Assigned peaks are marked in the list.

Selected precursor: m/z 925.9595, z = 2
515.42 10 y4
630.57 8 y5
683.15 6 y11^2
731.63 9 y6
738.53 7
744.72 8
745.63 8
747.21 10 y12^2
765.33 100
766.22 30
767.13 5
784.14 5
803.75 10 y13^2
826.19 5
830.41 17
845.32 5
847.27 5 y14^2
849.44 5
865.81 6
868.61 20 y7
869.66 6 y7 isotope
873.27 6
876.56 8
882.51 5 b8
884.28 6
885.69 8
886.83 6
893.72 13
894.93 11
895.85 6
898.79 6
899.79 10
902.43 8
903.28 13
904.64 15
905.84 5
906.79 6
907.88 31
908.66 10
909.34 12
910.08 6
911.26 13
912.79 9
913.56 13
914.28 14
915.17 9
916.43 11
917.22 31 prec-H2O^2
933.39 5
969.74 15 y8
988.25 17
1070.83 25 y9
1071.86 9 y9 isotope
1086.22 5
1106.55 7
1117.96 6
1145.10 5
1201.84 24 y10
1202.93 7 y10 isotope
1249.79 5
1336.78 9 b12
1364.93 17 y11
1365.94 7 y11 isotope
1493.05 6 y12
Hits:
1. GTSLQYMTTHTDLVQR (prob. 99%)
Molecular formula: C78H127N23O27S
Monoisotopic mass: 1849.8992 Da
Mass error: +2.8 ppm
Share of listed intensity explained: 32%
Cleavages seen: 11 of 15
Protein: dihydropyrimidine dehydrogenase (NADP(+)) (SELMODRAFT_80950, D8QYS2)
Organism: Selaginella moellendorffii

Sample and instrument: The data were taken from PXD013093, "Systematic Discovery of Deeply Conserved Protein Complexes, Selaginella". The sample was obtained from Selaginella moellendorffii. Conditions of this sample: run type: fraction series; material: green tissue; extract: native protein extract, size exclusion chromatography; fraction: SEC fraction 26. Enzyme used for proteolysis: trypsin. Instrument for these spectra: Orbitrap Fusion Lumos. Fragments were measured at unit resolution, so match them within 0.5 m/z.